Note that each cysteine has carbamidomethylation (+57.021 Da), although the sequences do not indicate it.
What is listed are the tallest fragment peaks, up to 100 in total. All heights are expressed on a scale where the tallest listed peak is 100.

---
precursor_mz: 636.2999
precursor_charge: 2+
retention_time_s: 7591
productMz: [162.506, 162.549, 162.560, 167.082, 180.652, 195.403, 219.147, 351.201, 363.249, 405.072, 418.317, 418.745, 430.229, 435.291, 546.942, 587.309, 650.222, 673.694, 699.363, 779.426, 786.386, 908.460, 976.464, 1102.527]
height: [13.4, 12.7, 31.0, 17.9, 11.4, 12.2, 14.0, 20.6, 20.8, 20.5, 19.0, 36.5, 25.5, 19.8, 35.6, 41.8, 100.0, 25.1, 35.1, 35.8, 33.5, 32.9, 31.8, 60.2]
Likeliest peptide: VS[+79.9663]PESLDIFGK
Reliability: highly likely, 90%
Other candidates: none
PTMs: phosphorylation on S2
Elemental formula: C54H87N12O21P
Backbone bonds with an ion: 3 of 10
Protein match: non-specific serine/threonine protein kinase (LOC113077738, A0A6P6N9R8)
Location: 825-835
Observed mass: 1270.585 Da
Order taken from the database: V1-P3, S5-I8, F9-K11
Explained peaks: y3+ at 351.201, y7+ at 779.426, y8+ at 908.460, prec-H3PO4++ at 587.309

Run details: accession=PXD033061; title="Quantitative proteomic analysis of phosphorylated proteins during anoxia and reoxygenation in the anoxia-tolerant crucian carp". This sample is of Carassius carassius origin. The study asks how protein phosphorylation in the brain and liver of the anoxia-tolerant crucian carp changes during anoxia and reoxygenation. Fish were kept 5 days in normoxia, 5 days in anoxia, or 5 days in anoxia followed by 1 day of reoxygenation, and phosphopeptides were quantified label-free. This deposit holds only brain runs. Recorded for this sample: material: brain; extract: phosphopeptides (TiO2 enrichment). The enzyme used for digestion was trypsin. MS/MS acquired on Q Exactive.